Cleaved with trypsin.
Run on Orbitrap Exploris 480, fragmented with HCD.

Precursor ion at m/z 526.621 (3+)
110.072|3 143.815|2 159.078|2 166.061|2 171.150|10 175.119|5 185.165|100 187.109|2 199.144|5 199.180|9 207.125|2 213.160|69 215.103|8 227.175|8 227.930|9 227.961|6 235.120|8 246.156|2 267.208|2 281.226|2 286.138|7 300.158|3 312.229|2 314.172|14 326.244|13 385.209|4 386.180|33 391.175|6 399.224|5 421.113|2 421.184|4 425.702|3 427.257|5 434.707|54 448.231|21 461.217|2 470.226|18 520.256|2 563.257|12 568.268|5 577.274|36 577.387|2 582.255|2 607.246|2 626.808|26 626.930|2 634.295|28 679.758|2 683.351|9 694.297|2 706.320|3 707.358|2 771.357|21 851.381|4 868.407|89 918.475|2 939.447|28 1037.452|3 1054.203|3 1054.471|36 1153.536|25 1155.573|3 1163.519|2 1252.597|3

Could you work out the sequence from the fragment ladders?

The precursor ion at m/z 526.621 carries charge 3+, so its neutral mass is 1576.841 Da.

We read the y series from the C-terminus, starting from water plus a proton (19.018):
y1 175.119: +156.101 = R
y2 246.156: +71.037 = A
y? 448.231: +202.075 = maybe A + M, or D + S; order not shown
y? 563.257: +115.026 = D
y? 634.295: +71.038 = A
y? 771.357: +137.062 = H
y? 868.407: +97.050 = P
y? 939.447: +71.040 = A
y? 1054.471: +115.024 = D
y? 1153.536: +99.065 = V
y? 1252.597: +99.061 = V
The gap from the last y ion to the whole peptide (MH+) is 325.25, which corresponds to a gap, left open

We read the b series from the N-terminus, starting from a proton (1.007):
b2 213.160: +212.153 = maybe L/I + V; order not shown
b3 326.244: +113.084 = L/I

These singly charged ions give only part of the sequence: <212.153>LVVDAPHAD<202.075>AR. L is written for L/I.

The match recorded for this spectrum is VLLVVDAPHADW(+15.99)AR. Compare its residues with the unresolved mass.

VL weighs 212.152, for the gap of 212.153.
W(+15.99) weighs 202.074, for the gap of 202.075.
The peptide's calculated mass is 1576.836 Da.

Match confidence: 90%
Explained peaks: {"imm(H)": 110.07, "internal-VV-CO": 171.15, "y1": 175.12, "a2": 185.17, "internal-VD-CO": 187.11, "internal-VV": 199.14, "internal-LL-CO": 199.18, "internal-PH-CO": 207.13, "b2": 213.16, "internal-VD": 215.10, "internal-LL": 227.18, "internal-PH": 235.12, "y2": 246.16, "internal-VDA": 286.14, "internal-LVV": 312.23, "internal-VVD": 314.17, "b3": 326.24, "internal-VVDA": 385.21, "y6++": 386.18, "internal-DAPH": 421.18, "y7-H2O++": 425.70, "internal-LVVD": 427.26, "y7++": 434.71, "y3": 448.23, "y8-H2O++": 461.22, "y8++": 470.23, "y4": 563.26, "y10-H2O++": 568.27, "y10++": 577.27, "y11++": 626.81, "y5": 634.30, "y12++": 683.35, "internal-PHADW(+15.99)A": 694.30, "y6": 771.36, "y7-NH3": 851.38, "y7": 868.41, "y8": 939.45, "y9-NH3": 1037.45, "y9": 1054.47, "y10": 1153.54, "y11": 1252.60}